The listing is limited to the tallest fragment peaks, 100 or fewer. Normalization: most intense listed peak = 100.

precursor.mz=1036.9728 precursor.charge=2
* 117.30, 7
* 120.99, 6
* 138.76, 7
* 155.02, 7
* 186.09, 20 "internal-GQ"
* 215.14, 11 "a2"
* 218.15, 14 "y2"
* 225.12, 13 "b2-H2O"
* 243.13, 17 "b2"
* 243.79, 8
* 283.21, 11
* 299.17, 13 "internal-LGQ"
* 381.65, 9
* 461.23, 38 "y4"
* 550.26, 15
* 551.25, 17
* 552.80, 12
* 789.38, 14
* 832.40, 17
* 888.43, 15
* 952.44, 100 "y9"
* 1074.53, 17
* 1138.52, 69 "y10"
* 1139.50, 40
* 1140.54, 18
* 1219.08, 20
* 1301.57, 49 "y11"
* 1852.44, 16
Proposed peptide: ELGQTGWYWGSM(+15.99)TVNEAK (confidence 90%)
Molecular formula: C92H133N23O30S
Monoisotopic mass: 2071.9309 Da
Mass error: +0.1 ppm
Matched intensity: 57%
Backbone bonds with an ion: 6 of 17
Residues the ladder does not order: E1-L2, G3-W7, G10-V14, N15-E16, A17-K18

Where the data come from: The sample under study is from Homo sapiens. Digestion enzyme: trypsin. The technique used to fragment the peptides was HCD.